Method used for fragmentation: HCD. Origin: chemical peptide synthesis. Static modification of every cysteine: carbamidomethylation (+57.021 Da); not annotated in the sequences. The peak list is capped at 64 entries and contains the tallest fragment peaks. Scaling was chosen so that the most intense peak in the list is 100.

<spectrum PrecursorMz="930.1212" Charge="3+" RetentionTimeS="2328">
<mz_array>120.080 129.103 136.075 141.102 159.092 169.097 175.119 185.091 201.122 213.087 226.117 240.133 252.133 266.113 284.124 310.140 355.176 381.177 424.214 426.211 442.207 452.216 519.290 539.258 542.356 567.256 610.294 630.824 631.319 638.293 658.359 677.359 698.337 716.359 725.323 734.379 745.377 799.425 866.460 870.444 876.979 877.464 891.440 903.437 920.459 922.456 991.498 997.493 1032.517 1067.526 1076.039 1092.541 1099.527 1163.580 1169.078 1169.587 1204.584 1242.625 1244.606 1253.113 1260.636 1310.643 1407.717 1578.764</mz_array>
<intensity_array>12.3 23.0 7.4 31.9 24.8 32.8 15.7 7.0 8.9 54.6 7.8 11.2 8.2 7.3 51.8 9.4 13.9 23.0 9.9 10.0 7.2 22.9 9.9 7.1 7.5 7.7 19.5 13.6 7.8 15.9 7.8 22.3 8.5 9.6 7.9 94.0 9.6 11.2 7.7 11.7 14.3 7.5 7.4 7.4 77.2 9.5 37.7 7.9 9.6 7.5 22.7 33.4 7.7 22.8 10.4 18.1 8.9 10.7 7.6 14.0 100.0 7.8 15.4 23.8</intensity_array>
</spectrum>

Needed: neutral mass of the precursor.
2787.342 Da, obtained as 3 × (m/z − 1.00728).

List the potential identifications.
APDPAWSANATKGNFPATAWGGTGTVSR, 99%

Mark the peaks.
y1 = 175.12 | y5 = 519.29 | y7 = 677.36 | y8 = 734.38 | y9 = 920.46 | y10 = 991.50 | y11 = 1092.54 | y12 = 1163.58 | y13 = 1260.64 | y13++ = 630.82 | y14 = 1407.72 | y16 = 1578.76 | y21++ = 1032.52 | y22++ = 1076.04 | y23++ = 1169.08 | y24++ = 1204.58 | y25++ = 1253.11 | y26++ = 1310.64 | b2 = 169.10 | b3 = 284.12 | b4 = 381.18 | b5 = 452.22 | b6 = 638.29 | b7 = 725.32 | y9-NH3 = 903.44 | y13-H2O = 1242.63 | y22-NH3++ = 1067.53 | y25-NH3++ = 1244.61 | b3-H2O = 266.11 | a2 = 141.10 | PD-CO internal = 185.09 | TV internal = 201.12 | PD internal = 213.09 | PDP internal = 310.14 | PAW internal = 355.18 | PAWS internal = 442.21 | PDPAW internal = 567.26 | imm F = 120.08 | imm W = 159.09 | y23++ isotope = 1169.59

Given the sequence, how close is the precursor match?
Calculation gives m/z 930.1194, hence an error of +1.9 ppm.